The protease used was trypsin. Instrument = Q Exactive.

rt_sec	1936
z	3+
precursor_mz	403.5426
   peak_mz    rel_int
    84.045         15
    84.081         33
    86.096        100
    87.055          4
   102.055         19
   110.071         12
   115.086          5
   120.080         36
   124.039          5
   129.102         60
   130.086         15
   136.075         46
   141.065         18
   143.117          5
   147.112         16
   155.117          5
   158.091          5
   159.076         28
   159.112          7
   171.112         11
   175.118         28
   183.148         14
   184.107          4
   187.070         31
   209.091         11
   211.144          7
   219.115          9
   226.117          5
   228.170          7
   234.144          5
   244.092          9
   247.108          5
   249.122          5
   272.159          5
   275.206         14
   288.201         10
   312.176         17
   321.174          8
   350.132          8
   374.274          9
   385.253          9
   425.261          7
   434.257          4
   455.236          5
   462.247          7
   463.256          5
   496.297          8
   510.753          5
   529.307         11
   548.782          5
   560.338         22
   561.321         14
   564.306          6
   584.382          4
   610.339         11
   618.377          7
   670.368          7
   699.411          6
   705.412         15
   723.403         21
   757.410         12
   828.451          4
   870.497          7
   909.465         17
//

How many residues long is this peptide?
11 amino acid residues.

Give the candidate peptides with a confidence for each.
* LGEGEYGEVKK | 99%

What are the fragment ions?
imm. L/I (86.096) | y1-H2O+ (129.102) | imm. Y (136.075) | imm. K-NH3 (84.081) | y5+ (560.338) | y6+ (723.403) | imm. E (102.055) | y8+ (909.465) | y1+ (147.112) | imm. E-H2O (84.045) | y1-NH3+ (130.086) | y2+ (275.206) | b2+ (171.112) | int(GEG) (244.092) | y3+ (374.274) | int(GEY) (350.132) | y9-H2O++ (510.753) | a2+ (143.117) | a3+ (272.159) | y8++ (455.236)
Likely interfering peptide: VSALLSSK (2+), giving y2+ (234.144) | y3+ (321.174) | y4+ (434.257) | y6+ (618.377) | y7+ (705.412)